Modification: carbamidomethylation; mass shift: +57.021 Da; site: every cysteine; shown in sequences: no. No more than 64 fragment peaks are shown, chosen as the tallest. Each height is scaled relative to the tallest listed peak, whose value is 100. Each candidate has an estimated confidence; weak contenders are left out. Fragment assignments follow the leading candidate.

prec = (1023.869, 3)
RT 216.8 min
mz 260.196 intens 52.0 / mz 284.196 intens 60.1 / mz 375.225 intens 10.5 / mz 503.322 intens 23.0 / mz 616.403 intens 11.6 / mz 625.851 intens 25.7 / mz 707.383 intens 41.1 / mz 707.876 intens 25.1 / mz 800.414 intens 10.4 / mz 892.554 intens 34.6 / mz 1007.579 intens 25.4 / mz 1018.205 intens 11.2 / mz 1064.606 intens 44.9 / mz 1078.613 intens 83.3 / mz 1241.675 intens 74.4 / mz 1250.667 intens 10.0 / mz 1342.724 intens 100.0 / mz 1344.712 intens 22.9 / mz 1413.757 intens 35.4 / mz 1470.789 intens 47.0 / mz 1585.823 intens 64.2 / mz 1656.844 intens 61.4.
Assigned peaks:
- y2, 260.196
- b3, 284.196
- y3, 375.225
- y4, 503.322
- y5, 616.403
- b11^2, 625.851
- b12^2, 707.383
- b14^2, 800.414
- y7, 892.554
- y8, 1007.579
- precursor-NH3^3, 1018.205
- b10, 1064.606
- y9, 1078.613
- y10, 1241.675
- y11, 1342.724
- b12, 1413.757
- y13, 1470.789
- y14, 1585.823
- b15, 1656.844
Top hit: LGIVKEHTSVWYADGATYADYLLKDLK
Probability: 99%
Mods: none; Cleavages seen: 16 of 26; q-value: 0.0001; From protein: Small ribosomal subunit protein uS3 (rpsC, Q88QM9); Order not shown by the fragments: L1-I3, V4-V10, Y21-L22, L26-K27

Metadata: Sample from Pseudomonas putida KT2440. Experimental condition: strain: PaW85 (KT2440 isogenic); material: whole cells; genotype: truA deletion; medium: M9 glucose + casamino acids; time: mid-log phase. Protein cleavage by trypsin. MS instrument: LTQ Orbitrap XL.